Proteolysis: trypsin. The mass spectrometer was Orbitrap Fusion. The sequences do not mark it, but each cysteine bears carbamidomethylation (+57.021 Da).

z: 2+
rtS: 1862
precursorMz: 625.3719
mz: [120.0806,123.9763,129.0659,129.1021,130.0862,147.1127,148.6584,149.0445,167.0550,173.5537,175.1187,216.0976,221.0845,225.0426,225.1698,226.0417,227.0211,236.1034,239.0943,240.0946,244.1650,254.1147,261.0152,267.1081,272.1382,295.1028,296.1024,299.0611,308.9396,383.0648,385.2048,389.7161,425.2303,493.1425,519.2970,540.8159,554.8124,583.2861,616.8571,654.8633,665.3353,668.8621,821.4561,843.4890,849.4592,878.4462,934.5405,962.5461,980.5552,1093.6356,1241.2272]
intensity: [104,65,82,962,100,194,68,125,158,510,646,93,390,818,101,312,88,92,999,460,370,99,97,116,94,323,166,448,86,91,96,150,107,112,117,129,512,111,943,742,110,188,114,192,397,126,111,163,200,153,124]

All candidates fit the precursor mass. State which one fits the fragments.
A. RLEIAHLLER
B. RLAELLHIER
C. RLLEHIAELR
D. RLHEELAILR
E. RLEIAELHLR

D, peptide RLHEELAILR. A count of matched b and y ions gives 3 for A, 3 for B, 4 for C, 9 for D and 4 for E.

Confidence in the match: confident
Fragment annotation:
mz,ion
175.1187,y1
389.7161,b6^2+
425.2303,b7^2+
616.8571,prec-NH3^2+
665.3353,b5
843.4890,y7
849.4592,b7
934.5405,a8
962.5461,b8
980.5552,y8
1093.6356,y9